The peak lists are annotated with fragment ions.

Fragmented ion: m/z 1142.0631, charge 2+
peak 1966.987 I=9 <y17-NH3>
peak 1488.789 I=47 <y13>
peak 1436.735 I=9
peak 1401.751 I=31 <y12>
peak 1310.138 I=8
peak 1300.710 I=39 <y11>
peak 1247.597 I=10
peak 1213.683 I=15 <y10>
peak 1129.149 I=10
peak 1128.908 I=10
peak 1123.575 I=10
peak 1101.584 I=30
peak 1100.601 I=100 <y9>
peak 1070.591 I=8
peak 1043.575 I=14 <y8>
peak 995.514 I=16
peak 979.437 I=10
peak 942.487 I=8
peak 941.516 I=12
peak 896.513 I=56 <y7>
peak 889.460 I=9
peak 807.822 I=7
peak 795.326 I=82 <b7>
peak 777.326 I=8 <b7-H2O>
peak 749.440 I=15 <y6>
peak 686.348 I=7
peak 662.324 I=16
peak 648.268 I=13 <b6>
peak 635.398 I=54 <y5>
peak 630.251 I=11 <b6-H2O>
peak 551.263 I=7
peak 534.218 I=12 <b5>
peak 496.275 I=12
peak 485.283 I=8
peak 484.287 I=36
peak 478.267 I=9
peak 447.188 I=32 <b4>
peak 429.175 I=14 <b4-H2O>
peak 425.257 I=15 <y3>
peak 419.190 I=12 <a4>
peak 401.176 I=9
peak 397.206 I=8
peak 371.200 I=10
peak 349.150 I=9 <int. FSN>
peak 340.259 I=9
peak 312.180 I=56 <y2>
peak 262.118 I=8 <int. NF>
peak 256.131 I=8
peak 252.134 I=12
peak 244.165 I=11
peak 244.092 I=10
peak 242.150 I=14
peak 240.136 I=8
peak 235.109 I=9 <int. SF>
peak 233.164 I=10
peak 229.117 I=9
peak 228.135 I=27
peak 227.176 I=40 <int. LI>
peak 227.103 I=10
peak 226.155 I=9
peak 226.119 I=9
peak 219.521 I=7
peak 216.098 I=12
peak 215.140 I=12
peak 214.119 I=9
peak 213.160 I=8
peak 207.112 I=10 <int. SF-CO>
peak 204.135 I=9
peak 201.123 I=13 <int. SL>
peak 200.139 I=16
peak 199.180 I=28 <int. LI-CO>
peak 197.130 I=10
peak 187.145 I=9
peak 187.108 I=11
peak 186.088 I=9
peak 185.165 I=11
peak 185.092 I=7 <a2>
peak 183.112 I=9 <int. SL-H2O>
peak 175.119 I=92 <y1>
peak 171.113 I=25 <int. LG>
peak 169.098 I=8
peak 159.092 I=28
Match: [-17.0265]-QTSFSNFSTSLGFFNPLIHR
Confidence: very strong
Other possibilities: none
Chemical formula: C106H151N27O30; Calculated mass: 2282.1120 Da; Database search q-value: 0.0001; Protein match: NADH-ubiquinone oxidoreductase chain 5 (ND5, Q1W135); Protein positions: 517-536; Taxon: Taeniopygia guttata; Precursor neutral mass: 2282.112 Da; Order not shown by the fragments: Q1-F4, P16-L17

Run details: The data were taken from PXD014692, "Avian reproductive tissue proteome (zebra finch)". The biological material was derived from Taeniopygia guttata. Experimental condition: run type: fraction series; extract: RIPA buffer protein extract, SDS-PAGE in-gel tryptic digest. Protein digestion was performed with trypsin. Note that the data were acquired on Q Exactive with HCD fragmentation.